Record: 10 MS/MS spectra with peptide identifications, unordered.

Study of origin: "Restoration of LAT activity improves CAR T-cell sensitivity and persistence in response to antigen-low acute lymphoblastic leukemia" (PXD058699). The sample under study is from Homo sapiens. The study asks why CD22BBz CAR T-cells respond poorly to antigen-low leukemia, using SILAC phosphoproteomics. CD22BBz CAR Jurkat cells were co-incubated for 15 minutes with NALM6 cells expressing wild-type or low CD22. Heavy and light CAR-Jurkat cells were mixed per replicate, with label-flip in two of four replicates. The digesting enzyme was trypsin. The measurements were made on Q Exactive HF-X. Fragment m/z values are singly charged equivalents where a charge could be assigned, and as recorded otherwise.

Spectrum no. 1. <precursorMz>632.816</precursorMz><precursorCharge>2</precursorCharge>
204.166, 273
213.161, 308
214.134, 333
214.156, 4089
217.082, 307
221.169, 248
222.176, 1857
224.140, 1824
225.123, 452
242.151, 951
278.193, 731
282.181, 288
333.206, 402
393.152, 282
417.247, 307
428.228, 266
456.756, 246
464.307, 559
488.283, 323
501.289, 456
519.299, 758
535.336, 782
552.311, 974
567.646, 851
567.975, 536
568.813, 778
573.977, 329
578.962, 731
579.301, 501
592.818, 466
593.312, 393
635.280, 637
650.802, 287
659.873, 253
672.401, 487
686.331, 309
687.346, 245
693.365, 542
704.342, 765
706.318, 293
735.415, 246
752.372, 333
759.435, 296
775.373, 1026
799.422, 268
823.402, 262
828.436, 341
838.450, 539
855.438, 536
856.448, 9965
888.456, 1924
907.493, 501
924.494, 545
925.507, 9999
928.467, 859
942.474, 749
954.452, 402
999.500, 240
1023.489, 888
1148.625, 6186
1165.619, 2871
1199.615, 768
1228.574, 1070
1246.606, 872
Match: QLPS[+79.9663]SHALEAK[+4.0251] (confidence 0.90); else QLPSS[+79.9663]HALEAK[+4.0251] (confidence 0.10)
The peaks do not settle the modification site.
Assigned peaks under the best match: {"y2-H2O": 204.166, "a2": 214.156, "y2": 222.176, "b2-H2O": 224.140, "b2-NH3": 225.123, "b2": 242.151, "y3-H2O": 333.206, "y4": 464.307, "y5": 535.336, "y6": 672.401, "y7": 759.435, "y9-H3PO4": 925.507, "y9": 1023.489}

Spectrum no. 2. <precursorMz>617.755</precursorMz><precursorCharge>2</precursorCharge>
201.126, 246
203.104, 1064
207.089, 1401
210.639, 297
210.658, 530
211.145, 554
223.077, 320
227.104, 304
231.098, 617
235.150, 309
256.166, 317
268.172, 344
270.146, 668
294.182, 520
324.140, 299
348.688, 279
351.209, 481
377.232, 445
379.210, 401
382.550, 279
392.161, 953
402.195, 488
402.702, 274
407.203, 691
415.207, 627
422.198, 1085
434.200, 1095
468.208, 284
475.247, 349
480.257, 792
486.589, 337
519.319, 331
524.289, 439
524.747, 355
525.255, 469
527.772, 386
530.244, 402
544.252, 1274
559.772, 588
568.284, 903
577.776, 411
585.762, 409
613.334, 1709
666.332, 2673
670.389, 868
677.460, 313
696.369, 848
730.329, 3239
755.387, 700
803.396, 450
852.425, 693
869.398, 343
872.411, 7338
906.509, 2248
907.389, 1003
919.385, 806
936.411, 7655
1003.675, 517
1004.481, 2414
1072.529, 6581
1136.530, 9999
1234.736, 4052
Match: SLS[+79.9663]HWEM[+15.9949]SR[+6.0201] (confidence 0.98)
Assigned peaks: {"b2": 201.126, "y2": 268.172, "b3-H3PO4": 270.146, "y3-CH4SO": 351.209, "b4-H3PO4": 407.203, "y3": 415.207, "y6²⁺": 434.200, "y8-H3PO4²⁺": 525.255, "y4": 544.252, "p-CH4SO²⁺": 585.762, "y5-CH4SO": 666.332, "y5": 730.329, "y6-CH4SO": 803.396, "y7-H3PO4": 936.411}

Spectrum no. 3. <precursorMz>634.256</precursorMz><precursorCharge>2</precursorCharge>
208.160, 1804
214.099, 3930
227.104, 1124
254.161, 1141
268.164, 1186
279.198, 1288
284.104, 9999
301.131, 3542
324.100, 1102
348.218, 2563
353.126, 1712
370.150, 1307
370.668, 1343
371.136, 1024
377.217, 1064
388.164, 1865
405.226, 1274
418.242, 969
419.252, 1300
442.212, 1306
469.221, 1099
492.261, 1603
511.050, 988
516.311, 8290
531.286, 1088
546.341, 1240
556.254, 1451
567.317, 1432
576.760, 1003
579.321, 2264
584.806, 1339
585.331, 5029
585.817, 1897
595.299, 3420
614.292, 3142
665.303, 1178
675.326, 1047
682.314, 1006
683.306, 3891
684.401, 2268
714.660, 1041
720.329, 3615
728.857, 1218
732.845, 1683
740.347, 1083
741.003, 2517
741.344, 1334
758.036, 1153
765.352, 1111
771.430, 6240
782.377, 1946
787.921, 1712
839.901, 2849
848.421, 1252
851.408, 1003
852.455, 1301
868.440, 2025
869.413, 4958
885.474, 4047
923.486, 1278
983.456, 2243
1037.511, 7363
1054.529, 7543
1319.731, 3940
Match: WNSVS[+79.9663]PAS[+79.9663]AGK[+4.0251] (confidence 0.99)
Assigned peaks: {"y2": 208.160, "y3": 279.198, "b2-NH3": 284.104, "b2": 301.131, "y4-H3PO4": 348.218, "b3-H2O": 370.150, "b3-NH3": 371.136, "b3": 388.164, "b4-H2O": 469.221, "y6-H3PO4": 516.311, "b5-H3PO4": 556.254, "y6": 614.292, "y7-H3PO4": 683.306, "y8-H3PO4": 782.377, "y9-H3PO4": 869.413, "y10-H3PO4": 983.456}

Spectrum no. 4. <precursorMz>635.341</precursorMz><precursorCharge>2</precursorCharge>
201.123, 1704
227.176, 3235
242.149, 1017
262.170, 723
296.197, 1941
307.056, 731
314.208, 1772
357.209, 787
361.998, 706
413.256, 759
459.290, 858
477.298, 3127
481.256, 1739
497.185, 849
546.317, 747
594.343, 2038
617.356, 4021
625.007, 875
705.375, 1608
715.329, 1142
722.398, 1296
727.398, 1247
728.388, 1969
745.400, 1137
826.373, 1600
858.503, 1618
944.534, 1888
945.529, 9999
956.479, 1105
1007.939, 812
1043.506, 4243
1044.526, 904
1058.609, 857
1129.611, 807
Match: ILSLQAS[+79.9663]PTQK[+4.0251] (confidence 0.99)
Assigned peaks: {"internal LS": 201.123, "b2": 227.176, "internal LQ": 242.149, "y2-NH3": 262.170, "b3-H2O": 296.197, "b3": 314.208, "y4-H2O": 459.290, "y4": 477.298, "y5-H3PO4": 546.317, "y6-H3PO4": 617.356, "y6": 715.329, "y7-NH3": 826.373, "y8-H3PO4": 858.503, "y9-H3PO4": 945.529, "y8": 956.479, "y9": 1043.506, "y10-H3PO4": 1058.609}

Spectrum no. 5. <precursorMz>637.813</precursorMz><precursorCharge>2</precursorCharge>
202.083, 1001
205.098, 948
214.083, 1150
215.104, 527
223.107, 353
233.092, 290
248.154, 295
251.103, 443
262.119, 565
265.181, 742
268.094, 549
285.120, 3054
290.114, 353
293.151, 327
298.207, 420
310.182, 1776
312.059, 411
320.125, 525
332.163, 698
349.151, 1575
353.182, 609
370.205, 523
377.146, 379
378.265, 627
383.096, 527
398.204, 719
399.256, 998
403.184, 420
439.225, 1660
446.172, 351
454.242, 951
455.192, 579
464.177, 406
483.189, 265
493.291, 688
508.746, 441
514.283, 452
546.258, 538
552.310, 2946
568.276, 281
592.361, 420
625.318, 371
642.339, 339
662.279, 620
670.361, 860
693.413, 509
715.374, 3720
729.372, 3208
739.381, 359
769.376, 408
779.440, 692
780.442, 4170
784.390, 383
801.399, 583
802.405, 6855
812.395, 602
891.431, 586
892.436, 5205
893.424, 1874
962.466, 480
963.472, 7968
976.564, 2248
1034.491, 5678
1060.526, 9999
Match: DVPAYSQDTFK[+4.0251] (confidence 0.99)
Assigned peaks: {"b2": 215.104, "y2": 298.207, "internal PAY": 332.163, "y3": 399.256, "y4": 514.283, "b5": 546.258, "y5-NH3": 625.318, "y5": 642.339, "internal PAYSQD": 662.279, "y6": 729.372, "y7": 892.436, "y8": 963.472, "y9": 1060.526}

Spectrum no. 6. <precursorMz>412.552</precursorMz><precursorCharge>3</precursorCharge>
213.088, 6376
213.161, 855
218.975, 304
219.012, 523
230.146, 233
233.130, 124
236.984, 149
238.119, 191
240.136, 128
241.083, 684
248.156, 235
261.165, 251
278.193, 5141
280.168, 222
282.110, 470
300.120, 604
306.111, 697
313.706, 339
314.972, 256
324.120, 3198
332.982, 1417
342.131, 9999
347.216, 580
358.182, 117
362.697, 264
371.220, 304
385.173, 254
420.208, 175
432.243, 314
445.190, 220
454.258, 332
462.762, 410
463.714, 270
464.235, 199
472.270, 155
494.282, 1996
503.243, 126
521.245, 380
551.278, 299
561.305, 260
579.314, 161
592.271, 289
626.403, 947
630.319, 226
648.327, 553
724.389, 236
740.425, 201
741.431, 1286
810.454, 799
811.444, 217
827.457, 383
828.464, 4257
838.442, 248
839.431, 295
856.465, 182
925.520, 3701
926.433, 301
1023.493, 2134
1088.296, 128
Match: LVPSDK[+4.0251]FS[+79.9663]PR[+6.0201] (confidence 0.99)
Assigned peaks: {"b2": 213.161, "internal DK[+4.0251]": 248.156, "y2-NH3": 261.165, "y2": 278.193, "internal PSD-H2O": 282.110, "internal PSD": 300.120, "y5-H3PO4²⁺": 313.706, "y3-H3PO4": 347.216, "y5²⁺": 362.697, "y6-H3PO4²⁺": 371.220, "y6²⁺": 420.208, "internal PSDK[+4.0251]": 432.243, "y3": 445.190, "y7²⁺": 463.714, "y4-H3PO4": 494.282, "y8-H2O²⁺": 503.243, "y5-H3PO4": 626.403, "y5": 724.389, "y6-H3PO4": 741.431, "y7-H3PO4": 828.464, "y8-H3PO4": 925.520, "y7": 926.433, "y8": 1023.493}

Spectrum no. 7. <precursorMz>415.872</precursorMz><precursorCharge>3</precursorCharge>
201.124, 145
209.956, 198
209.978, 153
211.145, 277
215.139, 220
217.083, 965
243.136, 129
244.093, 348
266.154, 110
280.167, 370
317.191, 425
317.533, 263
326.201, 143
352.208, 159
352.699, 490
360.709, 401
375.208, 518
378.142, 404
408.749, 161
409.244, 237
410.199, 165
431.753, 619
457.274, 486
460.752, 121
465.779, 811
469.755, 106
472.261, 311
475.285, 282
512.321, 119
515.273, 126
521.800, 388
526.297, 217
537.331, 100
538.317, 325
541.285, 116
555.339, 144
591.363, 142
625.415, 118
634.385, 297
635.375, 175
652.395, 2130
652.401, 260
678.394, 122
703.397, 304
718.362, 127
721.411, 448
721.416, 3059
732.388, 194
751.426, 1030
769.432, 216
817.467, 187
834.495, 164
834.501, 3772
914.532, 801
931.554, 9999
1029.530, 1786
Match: SEPIS[+79.9663]PPR[+6.0201]DR[+6.0201] (confidence 0.99)
Assigned peaks: {"internal PI": 211.145, "b2": 217.083, "internal PR[+6.0201]D": 375.208, "internal PIS[+79.9663]": 378.142, "y6²⁺": 410.199, "internal PPR[+6.0201]D": 472.261, "y8²⁺": 515.273, "y4-H2O": 537.331, "y4-NH3": 538.317, "y4": 555.339, "y5-H2O": 634.385, "y5": 652.395, "y6-H3PO4": 721.416, "y7-H3PO4": 834.501, "y8-H3PO4": 931.554, "y8": 1029.530}

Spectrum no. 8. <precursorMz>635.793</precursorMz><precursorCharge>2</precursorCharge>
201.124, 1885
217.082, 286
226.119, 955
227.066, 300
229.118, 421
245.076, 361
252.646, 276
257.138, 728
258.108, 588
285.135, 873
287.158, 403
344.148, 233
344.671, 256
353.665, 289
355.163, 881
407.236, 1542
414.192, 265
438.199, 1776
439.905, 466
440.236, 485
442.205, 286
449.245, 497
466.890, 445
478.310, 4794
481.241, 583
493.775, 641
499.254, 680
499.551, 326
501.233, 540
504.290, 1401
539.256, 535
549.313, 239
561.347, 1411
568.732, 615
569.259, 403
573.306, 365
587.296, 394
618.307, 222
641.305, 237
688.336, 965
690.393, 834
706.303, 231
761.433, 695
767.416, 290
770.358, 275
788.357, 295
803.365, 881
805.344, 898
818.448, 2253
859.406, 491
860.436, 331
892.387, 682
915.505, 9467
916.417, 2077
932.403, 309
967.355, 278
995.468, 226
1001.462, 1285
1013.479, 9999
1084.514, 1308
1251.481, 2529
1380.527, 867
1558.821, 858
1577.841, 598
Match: GEAPGAET[+79.9663]PSLR[+6.0201] (confidence 0.99)
Assigned peaks: {"internal SL": 201.124, "internal APG": 226.119, "b3": 258.108, "b4": 355.163, "y4": 478.310, "y10-H3PO4²⁺": 493.775, "y5-H3PO4": 561.347, "y5-H2O": 641.305, "y6-H3PO4": 690.393, "y7-H3PO4": 761.433, "y6-H2O": 770.358, "y6": 788.357, "y8-H3PO4": 818.448, "y7": 859.406, "y9-H3PO4": 915.505, "y8": 916.417, "y9-H2O": 995.468, "y9": 1013.479, "y10": 1084.514}

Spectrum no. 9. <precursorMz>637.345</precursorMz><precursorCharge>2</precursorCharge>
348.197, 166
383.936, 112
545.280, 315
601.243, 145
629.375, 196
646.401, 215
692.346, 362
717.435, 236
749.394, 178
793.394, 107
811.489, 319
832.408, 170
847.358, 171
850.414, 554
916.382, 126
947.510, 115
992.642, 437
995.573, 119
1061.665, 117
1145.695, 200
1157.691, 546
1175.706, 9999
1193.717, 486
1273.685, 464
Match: GGS[+79.9663]LR[+6.0201]APALPSR[+6.0201] (confidence 0.90)
Assigned peaks: {"y3-NH3": 348.197, "y6-NH3": 629.375, "y6": 646.401, "y7": 717.435, "b9-H3PO4": 811.489, "y9": 992.642, "b11-H3PO4": 995.573, "y10-H3PO4": 1061.665, "p": 1273.685}

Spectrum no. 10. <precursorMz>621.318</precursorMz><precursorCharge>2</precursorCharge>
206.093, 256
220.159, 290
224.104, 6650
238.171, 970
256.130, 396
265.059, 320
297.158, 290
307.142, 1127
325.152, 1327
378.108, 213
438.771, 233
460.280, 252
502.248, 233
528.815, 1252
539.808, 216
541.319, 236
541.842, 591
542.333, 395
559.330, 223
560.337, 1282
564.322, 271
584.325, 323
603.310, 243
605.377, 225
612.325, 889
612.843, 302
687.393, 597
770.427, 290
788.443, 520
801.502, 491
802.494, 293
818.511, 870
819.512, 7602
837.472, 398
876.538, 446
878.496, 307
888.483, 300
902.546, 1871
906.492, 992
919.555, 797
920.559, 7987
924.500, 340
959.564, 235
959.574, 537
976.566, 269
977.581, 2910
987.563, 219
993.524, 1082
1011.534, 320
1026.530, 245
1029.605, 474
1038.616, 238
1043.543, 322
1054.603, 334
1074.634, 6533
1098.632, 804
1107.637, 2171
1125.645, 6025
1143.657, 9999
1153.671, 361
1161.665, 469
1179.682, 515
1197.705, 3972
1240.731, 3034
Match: S[+79.9663]PGTPR[+6.0201]PPGASK[+4.0251] (confidence 0.99)
Assigned peaks: {"y2-H2O": 220.159, "b3-H3PO4": 224.104, "y2": 238.171, "internal PGT": 256.130, "b2": 265.059, "b4-H3PO4": 325.152, "y11-H2O²⁺": 528.815, "y6": 560.337, "b6-H3PO4": 584.325, "y8-H2O": 801.502, "y8": 819.512, "y9-H2O": 902.546, "b10-H3PO4": 906.492, "y9": 920.559, "y10-H2O": 959.564, "y10": 977.581, "b11-H3PO4": 993.524, "y11": 1074.634}